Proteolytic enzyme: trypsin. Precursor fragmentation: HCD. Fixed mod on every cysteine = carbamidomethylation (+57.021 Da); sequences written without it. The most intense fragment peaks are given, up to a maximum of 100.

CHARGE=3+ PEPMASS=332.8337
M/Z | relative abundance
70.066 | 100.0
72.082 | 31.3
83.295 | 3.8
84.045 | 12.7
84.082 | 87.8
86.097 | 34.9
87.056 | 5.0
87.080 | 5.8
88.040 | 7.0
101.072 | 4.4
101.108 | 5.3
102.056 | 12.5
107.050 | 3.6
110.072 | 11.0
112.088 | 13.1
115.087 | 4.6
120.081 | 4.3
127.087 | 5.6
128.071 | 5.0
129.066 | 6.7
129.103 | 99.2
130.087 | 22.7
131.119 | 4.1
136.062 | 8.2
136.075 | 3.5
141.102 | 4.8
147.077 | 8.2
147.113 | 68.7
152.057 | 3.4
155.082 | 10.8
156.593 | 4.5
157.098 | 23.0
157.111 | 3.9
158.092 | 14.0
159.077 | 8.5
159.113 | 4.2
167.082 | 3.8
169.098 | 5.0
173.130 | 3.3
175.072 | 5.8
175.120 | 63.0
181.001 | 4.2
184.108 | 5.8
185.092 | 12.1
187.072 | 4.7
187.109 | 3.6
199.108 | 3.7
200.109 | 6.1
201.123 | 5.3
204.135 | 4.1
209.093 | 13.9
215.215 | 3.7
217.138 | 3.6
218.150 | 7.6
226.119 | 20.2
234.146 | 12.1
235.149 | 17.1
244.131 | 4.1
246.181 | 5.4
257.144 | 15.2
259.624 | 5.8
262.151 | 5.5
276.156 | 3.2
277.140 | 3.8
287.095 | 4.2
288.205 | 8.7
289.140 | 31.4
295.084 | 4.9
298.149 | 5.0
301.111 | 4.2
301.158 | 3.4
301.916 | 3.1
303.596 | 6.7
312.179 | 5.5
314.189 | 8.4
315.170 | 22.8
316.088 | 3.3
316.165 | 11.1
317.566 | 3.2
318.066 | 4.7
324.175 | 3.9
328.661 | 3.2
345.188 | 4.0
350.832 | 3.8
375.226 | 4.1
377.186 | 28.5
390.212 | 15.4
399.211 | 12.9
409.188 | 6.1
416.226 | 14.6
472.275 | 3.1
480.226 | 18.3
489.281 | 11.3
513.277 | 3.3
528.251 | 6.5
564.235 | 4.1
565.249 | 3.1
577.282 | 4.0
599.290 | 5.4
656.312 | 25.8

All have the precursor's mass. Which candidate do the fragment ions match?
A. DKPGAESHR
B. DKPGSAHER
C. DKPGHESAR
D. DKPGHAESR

Option A: DKPGAESHR. Matched b and y fragment ions: 11 for A, 6 for B, 6 for C and 7 for D.

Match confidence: 98%
Assignments: imm(P) (70.066); imm(E-H2O) (84.045); imm(K-NH3) (84.082); a1 (88.040); imm(K) (101.108); imm(E) (102.056); imm(H) (110.072); imm(R-NH3) (112.088); y2^2+ (156.593); y1-H2O (157.111); y1-NH3 (158.092); y1 (175.120); y3^2+ (200.109); b2-H2O (226.119); b2 (244.131); y2 (312.179); y6^2+ (328.661); y7^2+ (377.186); y3 (399.211); y4 (528.251); y5 (599.290); y6 (656.312)